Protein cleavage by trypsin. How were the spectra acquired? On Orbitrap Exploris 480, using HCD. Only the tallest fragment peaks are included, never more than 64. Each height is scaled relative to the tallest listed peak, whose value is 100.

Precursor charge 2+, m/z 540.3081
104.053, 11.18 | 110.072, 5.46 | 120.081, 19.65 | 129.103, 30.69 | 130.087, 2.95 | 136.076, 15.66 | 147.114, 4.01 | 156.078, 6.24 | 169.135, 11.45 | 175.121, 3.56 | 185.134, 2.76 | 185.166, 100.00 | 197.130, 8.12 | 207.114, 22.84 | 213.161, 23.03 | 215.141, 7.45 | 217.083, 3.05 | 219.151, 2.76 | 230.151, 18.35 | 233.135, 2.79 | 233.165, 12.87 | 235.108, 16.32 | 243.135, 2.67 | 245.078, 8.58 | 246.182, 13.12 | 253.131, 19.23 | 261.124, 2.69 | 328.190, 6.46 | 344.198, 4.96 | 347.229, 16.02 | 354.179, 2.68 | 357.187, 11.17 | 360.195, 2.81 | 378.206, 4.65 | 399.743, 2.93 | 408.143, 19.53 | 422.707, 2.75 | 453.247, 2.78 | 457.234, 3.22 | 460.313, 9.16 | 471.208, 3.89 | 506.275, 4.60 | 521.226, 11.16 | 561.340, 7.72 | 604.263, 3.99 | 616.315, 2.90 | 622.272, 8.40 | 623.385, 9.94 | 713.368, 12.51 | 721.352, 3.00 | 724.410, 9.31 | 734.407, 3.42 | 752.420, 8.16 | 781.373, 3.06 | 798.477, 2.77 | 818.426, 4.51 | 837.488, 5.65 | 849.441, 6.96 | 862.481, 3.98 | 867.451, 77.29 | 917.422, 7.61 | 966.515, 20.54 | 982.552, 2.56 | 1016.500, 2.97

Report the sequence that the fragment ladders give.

With m/z 540.3081 and charge 2+, the precursor has a neutral mass of 1078.602 Da.

y ladder from the C-terminus, baseline water + proton = 19.018:
y2 246.182: +227.164 = perhaps K + V (order unknown)
y3 347.229: +101.047 = T
y4 460.313: +113.084 = L/I
y5 623.385: +163.072 = Y
y6 752.420: +129.035 = E
y7 867.451: +115.031 = D
y8 966.515: +99.064 = V
What is left from the last y ion to MH+: 113.09 = L/I

b series, N-terminal end first, starting from the mass of a proton (1.007):
b2 213.161: +212.154 = perhaps L/I + V (order unknown)
b3 328.190: +115.029 = D
b4 457.234: +129.044 = E

Combined: LVDEYLT<gap 227.164>. These steps give only the mass of each gap. Read L as L or I.

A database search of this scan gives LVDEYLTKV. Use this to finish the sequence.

The gap of 227.164 is KV, calculated 227.163.
Total: 1078.591 Da calculated, 1078.602 Da from the precursor.

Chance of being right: 0.99
Interpreted peaks: 136.076 [imm Y], 185.166 [a2], 197.130 [int(LT-H2O)], 213.161 [b2], 215.141 [int(LT)], 217.083 [int(DE-CO)], 230.151 [int(TK)], 245.078 [int(DE)], 246.182 [y2], 328.190 [b3], 347.229 [y3], 360.195 [int(YLT-H2O)], 378.206 [int(YLT)], 408.143 [int(DEY)], 457.234 [b4], 460.313 [y4], 521.226 [int(DEYL)], 623.385 [y5], 734.407 [y6-H2O], 752.420 [y6], 849.441 [y7-H2O], 867.451 [y7], 966.515 [y8]